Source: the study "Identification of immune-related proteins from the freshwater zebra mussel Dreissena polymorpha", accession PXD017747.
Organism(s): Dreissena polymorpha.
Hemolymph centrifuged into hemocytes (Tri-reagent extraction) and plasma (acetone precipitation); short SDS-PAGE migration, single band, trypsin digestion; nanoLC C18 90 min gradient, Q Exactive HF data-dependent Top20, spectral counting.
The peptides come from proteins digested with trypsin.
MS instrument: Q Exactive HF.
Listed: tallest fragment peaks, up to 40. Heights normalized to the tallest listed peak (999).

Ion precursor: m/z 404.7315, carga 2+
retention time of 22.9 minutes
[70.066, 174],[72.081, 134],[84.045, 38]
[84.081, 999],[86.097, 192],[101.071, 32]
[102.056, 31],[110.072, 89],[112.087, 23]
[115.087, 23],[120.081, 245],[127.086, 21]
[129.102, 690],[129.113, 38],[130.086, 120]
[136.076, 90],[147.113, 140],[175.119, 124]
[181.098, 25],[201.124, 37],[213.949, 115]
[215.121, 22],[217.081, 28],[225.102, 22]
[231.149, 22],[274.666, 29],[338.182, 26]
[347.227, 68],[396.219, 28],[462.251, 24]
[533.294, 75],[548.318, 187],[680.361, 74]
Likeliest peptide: KFADSLK (99%)
PTMs: none; Formula: C37H61N9O11; Theoretical neutral mass: 807.4491 Da; Explained intensity: 67%; Bonds covered: 5 of 6; Protein match: Uncharacterized protein (DPMN_141142, A0A9D4JJM3); Taxon: Dreissena polymorpha; Stretches of unproven order: S5-L6
Assigned peaks:
84.081: Imm-K-NH3
86.097: Imm-L/I
120.081: Imm-F
129.102: y1-H2O
130.086: y1-NH3
147.113: y1
347.227: y3
396.219: p-NH3++
462.251: y4
533.294: y5
680.361: y6